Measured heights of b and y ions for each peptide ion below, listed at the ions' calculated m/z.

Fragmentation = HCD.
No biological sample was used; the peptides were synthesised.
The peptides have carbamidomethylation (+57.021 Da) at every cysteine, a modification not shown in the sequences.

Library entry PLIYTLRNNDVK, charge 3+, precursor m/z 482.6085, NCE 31
• 147.113  87 "y1"
• 211.144  86 "b2"
• 246.181  92 "y2"
• 324.228  12 "b3"
• 361.208  12 "y3"
• 561.799  46 "y9++"
• 600.822  33 "b10++"
• 618.341  100 "y10++"
• 674.883  63 "y11++"
• 745.395  13 "y6"

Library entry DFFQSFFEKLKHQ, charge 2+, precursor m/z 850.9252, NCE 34
• 147.076  41 "y1"
• 263.103  100 "b2"
• 284.135  93 "y2"
• 410.171  31 "b3"
• 412.230  31 "y3"
• 525.314  19 "y4"
• 538.230  7 "b4"
• 538.798  6 "y8++"
• 582.314  6 "y9++"
• 646.343  7 "y10++"
• 653.409  23 "y5"
• 719.878  20 "y11++"
• 782.452  19 "y6"
• 919.398  6 "b7"
• 929.520  27 "y7"
• 1076.589  23 "y8"
• 1163.621  44 "y9"
• 1289.620  9 "b10"
• 1291.679  8 "y10"

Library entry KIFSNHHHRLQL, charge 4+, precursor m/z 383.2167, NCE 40
• 132.102  83 "y1"
• 242.186  9 "b2"
• 243.134  34 "b6+++"
• 260.160  12 "y2"
• 389.255  19 "b3"
• 402.235  45 "y6++"
• 470.765  21 "y7++"
• 501.257  41 "b8++"
• 529.346  36 "y4"
• 571.302  40 "y9++"
• 666.405  100 "y5"
• 803.464  64 "y6"

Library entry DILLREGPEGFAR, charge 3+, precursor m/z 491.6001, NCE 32
• 175.119  3 "y1"
• 229.118  8 "b2"
• 246.156  1 "y2"
• 338.674  1 "y6++"
• 342.202  1 "b3"
• 367.185  1 "y7++"
• 393.224  1 "y3"
• 399.229  1 "b7++"
• 450.246  7 "y4"
• 509.757  6 "y9++"
• 566.299  32 "y10++"
• 579.289  2 "y5"
• 611.388  1 "b5"
• 622.841  100 "y11++"
• 676.341  2 "y6"
• 679.383  1 "y12++"
• 733.363  3 "y7"
• 740.430  1 "b6"
• 797.452  1 "b7"
• 862.405  3 "y8"

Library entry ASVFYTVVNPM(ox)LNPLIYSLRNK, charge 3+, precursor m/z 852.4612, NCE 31
• 147.113  5 "y1"
• 159.076  8 "b2"
• 258.145  21 "b3"
• 261.156  7 "y2"
• 405.213  12 "b4"
• 417.257  7 "y3"
• 530.341  4 "y4"
• 552.332  6 "y9++"
• 609.354  5 "y10++"
• 617.373  14 "y5"
• 669.324  4 "b6"
• 739.413  10 "y12++"
• 780.436  44 "y6"
• 787.940  100 "y13++"
• 844.961  38 "y14++"
• 893.520  22 "y7"
• 894.495  34 "y15++"
• 944.030  14 "y16++"
• 994.554  30 "y17++"
• 1076.085  16 "y18++"
• 1103.657  55 "y9"
• 1149.619  6 "y19++"
• 1217.700  23 "y10"
• 1330.784  13 "y11"
• 1574.872  15 "y13"

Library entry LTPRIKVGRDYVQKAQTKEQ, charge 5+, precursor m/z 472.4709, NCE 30
• 147.076  73 "y1"
• 215.139  100 "b2"
• 276.119  9 "y2"
• 317.164  9 "y5++"
• 352.682  14 "y6++"
• 404.214  23 "y3"
• 404.774  5 "b7++"
• 416.730  20 "y7++"
• 480.759  5 "y8++"
• 505.262  75 "y4"
• 550.625  20 "y14+++"
• 611.825  9 "y10++"
• 618.695  8 "b16+++"
• 631.018  10 "y16+++"
• 633.320  68 "y5"
• 652.378  11 "b17+++"
• 669.338  5 "y11++"
• 704.357  74 "y6"
• 763.944  6 "b13++"
• 832.452  23 "y7"

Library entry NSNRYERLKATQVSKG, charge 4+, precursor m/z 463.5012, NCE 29
• 195.621  6 "y4++"
• 202.082  6 "b2"
• 204.134  41 "y2"
• 291.166  63 "y3"
• 310.174  7 "y6++"
• 363.224  7 "y10+++"
• 390.235  100 "y4"
• 411.555  11 "b10+++"
• 445.237  39 "b11+++"
• 460.720  11 "b7++"
• 487.923  11 "b12+++"
• 518.293  32 "y5"
• 520.946  9 "b13+++"
• 549.957  16 "b14+++"
• 550.641  15 "y14+++"
• 579.652  53 "y15+++"
• 581.310  50 "b9++"
• 592.655  9 "b15+++"
• 616.828  29 "b10++"
• 619.341  9 "y6"
• 667.352  17 "b11++"
• 690.378  13 "y7"
• 690.386  13 "y12++"
• 731.381  33 "b12++"

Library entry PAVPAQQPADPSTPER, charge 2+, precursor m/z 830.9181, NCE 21
• 169.097  11 "b2"
• 175.119  2 "y1"
• 268.166  22 "b3"
• 365.218  1 "b4"
• 401.214  6 "y3"
• 436.255  2 "b5"
• 502.262  1 "y4"
• 564.314  7 "b6"
• 613.294  1 "y11++"
• 686.347  38 "y6"
• 692.373  15 "b7"
• 697.339  100 "y13++"
• 746.873  14 "y14++"
• 801.374  2 "y7"
• 860.462  2 "b9"
• 969.464  22 "y9"
• 975.489  21 "b10"
• 1097.522  6 "y10"
• 1225.581  2 "y11"
• 1260.622  2 "b13"
• 1296.618  2 "y12"
• 1393.671  23 "y13"
• 1492.739  1 "y14"

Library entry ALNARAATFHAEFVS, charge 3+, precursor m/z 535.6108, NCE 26
• 106.050  24 "y1"
• 185.128  2 "b2"
• 205.118  3 "y2"
• 299.171  1 "b3"
• 299.177  1 "b6++"
• 352.187  1 "y3"
• 526.310  1 "b5"
• 527.283  10 "b10++"
• 562.802  9 "b11++"
• 618.312  1 "y11++"
• 627.323  54 "b12++"
• 653.831  1 "y12++"
• 668.384  1 "b7"
• 700.857  100 "b13++"
• 710.852  5 "y13++"
• 750.391  26 "b14++"
• 769.432  1 "b8"
• 916.500  2 "b9"
• 1053.559  1 "b10"

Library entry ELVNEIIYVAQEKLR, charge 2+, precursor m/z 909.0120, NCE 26
• 175.119  10 "y1"
• 243.134  30 "b2"
• 288.203  9 "y2"
• 342.202  10 "b3"
• 416.298  11 "y3"
• 456.245  14 "b4"
• 503.788  1 "y8++"
• 545.341  10 "y4"
• 560.330  1 "y9++"
• 585.288  44 "b5"
• 616.872  5 "y10++"
• 673.399  19 "y5"
• 698.372  36 "b6"
• 738.414  45 "y12++"
• 744.436  60 "y6"
• 787.949  47 "y13++"
• 811.456  18 "b7"
• 843.505  47 "y7"
• 844.491  18 "y14++"
• 974.519  10 "b8"
• 1006.568  100 "y8"
• 1073.588  7 "b9"
• 1119.652  94 "y9"
• 1144.625  2 "b10"
• 1232.736  36 "y10"
• 1361.779  10 "y11"
• 1401.726  1 "b12"
• 1475.822  15 "y12"
• 1574.890  2 "y13"
• 1642.905  1 "b14"

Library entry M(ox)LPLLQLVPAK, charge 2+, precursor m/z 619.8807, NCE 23
• 147.113  1 "y1"
• 261.127  44 "b2"
• 315.203  33 "y3"
• 358.180  1 "b3"
• 414.271  6 "y4"
• 471.264  3 "b4"
• 489.821  52 "y9++"
• 527.355  2 "y5"
• 546.363  1 "y10++"
• 584.348  4 "b5"
• 655.414  6 "y6"
• 712.406  2 "b6"
• 768.498  5 "y7"
• 825.490  5 "b7"
• 881.582  2 "y8"
• 924.559  20 "b8"
• 978.635  100 "y9"
• 1091.719  1 "y10"

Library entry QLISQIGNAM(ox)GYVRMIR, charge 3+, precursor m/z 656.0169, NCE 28
• 175.119  4 "y1"
• 242.150  28 "b2"
• 355.234  15 "b3"
• 442.266  3 "b4"
• 521.270  2 "y8++"
• 556.789  3 "y9++"
• 613.810  7 "y10++"
• 642.321  88 "y11++"
• 698.863  57 "y12++"
• 762.892  24 "y13++"
• 774.404  28 "b14++"
• 806.408  100 "y14++"
• 862.950  74 "y15++"
• 919.492  6 "y16++"

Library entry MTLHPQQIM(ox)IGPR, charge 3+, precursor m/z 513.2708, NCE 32
• 175.119  9 "y1"
• 233.095  20 "b2"
• 272.172  9 "y2"
• 295.160  7 "y5++"
• 329.193  73 "y3"
• 351.702  4 "y6++"
• 354.679  7 "b6++"
• 418.708  23 "b7++"
• 442.277  100 "y4"
• 475.250  9 "b8++"
• 479.761  4 "y8++"
• 483.238  33 "b4"
• 528.287  37 "y9++"
• 589.313  79 "y5"
• 596.816  33 "y10++"
• 653.358  6 "y11++"
• 702.397  23 "y6"
• 703.882  49 "y12++"
• 708.350  23 "b6"
• 830.455  18 "y7"
• 836.408  67 "b7"
• 949.492  19 "b8"
• 958.514  8 "y8"
• 1055.567  83 "y9"
• 1096.528  5 "b9"
• 1192.625  3 "y10"

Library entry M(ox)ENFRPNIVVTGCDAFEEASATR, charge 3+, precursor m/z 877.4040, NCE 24
• 175.119  28 "y1"
• 434.236  27 "y4"
• 505.273  30 "y5"
• 509.742  100 "b8++"
• 559.277  79 "b9++"
• 608.811  26 "b10++"
• 634.315  28 "y6"
• 659.335  19 "b11++"
• 707.799  39 "y13++"
• 763.358  65 "y7"
• 860.893  35 "b15++"
• 910.427  60 "y8"
• 1018.477  39 "b8"
• 1096.491  43 "y10"
• 1117.546  49 "b9"
• 1216.614  54 "b10"
• 1313.543  59 "y12"
• 1414.590  75 "y13"
• 1513.659  27 "y14"